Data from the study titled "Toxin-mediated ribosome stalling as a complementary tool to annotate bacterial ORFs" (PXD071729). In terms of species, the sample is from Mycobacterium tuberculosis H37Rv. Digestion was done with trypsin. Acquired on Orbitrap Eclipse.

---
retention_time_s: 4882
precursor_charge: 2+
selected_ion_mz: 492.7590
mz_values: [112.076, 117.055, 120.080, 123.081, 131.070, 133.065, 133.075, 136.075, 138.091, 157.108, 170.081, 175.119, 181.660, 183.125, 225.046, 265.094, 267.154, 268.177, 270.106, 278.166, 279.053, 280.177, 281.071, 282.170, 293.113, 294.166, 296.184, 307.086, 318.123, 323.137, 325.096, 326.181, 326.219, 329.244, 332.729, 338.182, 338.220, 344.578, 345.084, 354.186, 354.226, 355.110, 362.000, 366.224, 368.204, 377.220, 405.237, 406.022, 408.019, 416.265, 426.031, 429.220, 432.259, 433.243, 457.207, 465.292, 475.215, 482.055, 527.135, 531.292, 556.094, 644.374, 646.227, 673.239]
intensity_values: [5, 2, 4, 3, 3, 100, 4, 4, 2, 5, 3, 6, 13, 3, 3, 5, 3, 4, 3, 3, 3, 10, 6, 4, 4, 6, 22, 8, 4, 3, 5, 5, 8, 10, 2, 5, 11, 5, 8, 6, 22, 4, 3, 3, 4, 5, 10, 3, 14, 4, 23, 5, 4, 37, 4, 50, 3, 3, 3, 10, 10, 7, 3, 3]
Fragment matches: 175.12: y1+ +R, 416.27: y3+ +IQ, 531.29: y4+ +D, 644.37: y5+ +L, 270.11: b3+ +[-17.0265]-QAS, 157.11: y1-H2O+, 323.14: b4-H2O+
Interpretation: [-17.0265]-QASALDIQR - 90%
Molecular formula: C41H69N13O15 | Monoisotopic mass: 983.5036 Da | Mass error: -0.2 ppm | Share of listed intensity explained: 7% | Bonds covered: 5 of 8 | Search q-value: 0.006 | Protein: Pup--protein ligase (pafA, P9WNU7) | Residues: 272-280 | Protein's organism: Mycobacterium tuberculosis | Measured neutral mass: 983.503 Da | Order not fixed by the main ion series: Q1-S3, I7-Q8